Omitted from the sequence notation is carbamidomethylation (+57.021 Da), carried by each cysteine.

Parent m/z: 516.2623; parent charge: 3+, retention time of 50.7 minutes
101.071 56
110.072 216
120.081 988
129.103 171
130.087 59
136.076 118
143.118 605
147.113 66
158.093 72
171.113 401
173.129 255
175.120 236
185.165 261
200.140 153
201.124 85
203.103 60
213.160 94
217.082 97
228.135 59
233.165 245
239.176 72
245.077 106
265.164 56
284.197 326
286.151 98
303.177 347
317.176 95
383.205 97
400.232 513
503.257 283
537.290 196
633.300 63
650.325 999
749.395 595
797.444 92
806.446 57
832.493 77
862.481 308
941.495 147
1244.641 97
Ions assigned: y1 at 175.12; y3 at 303.18; y4 at 400.23; y5 at 537.29; y7 at 797.44; y9 at 941.50; y1-17 at 158.09; y3-17 at 286.15; y4-17 at 383.21; y6-17(2+) at 317.18; a2 at 233.17; Imm-H at 110.07; Imm-F at 120.08
Match: LFDETGSFLHPGAR (confidence 90%)
Mods: none
Elemental formula: C70H103N19O21
Cleavages seen: 6 of 13
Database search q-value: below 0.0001
Protein match: V-type ATP synthase alpha chain (atpA, A0A0B7GUZ0)
Precursor neutral mass: 1545.765 Da
Likely also present: GILVFAEQR, 2+, precursor 516.80. Ions: b2 at 171.11; b3 at 284.20; y4 at 503.26; y5 at 650.33; y6 at 749.40; y7 at 862.48

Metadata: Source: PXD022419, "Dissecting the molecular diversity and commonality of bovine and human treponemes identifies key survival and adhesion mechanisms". Sample conditions: material: cell pellet. Digestion was done with trypsin. Which instrument? Q Exactive.